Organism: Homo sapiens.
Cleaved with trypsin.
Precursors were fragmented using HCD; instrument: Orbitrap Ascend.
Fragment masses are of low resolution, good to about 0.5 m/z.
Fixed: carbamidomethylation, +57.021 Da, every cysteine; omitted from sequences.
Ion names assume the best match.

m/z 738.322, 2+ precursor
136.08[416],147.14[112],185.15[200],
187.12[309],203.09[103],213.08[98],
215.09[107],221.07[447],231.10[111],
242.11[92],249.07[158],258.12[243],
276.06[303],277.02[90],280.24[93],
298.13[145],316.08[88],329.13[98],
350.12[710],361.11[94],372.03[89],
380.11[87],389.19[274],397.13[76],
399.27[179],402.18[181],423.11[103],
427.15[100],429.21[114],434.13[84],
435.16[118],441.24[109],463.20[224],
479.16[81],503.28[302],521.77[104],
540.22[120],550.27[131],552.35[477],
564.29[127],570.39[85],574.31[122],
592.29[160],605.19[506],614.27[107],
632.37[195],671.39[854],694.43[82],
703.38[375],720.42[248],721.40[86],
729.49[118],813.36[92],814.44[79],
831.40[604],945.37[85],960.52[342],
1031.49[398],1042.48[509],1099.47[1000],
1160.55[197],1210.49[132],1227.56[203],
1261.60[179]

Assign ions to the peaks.
185.15 (y1 +R[Label:13C(6)15N(4)]), 242.11 (y2 +G), 402.18 (y3 +C), 503.28 (y4 +T), 574.31 (y5 +A), 671.39 (y6 +P), 831.40 (y7 +C), 945.37 (y8 +N), 1042.48 (y9 +P), 521.77 (y9++), 1099.47 (y10 +G), 550.27 (y10++), 1227.56 (y11 +Q), 614.27 (y11++), 249.07 (b2 +TF), 434.13 (b4 +QG), 813.36 (y7-H2O), 1210.49 (y11-NH3), 231.10 (b2-H2O), 221.07 (a2), 729.49 (prec-H2O++)

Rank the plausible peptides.
#1 TFQGPNCPATCGR[Label:13C(6)15N(4)] 0.99

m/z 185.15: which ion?
Peak at m/z 185.15, assigned y1: the last residue (R), charge 1+.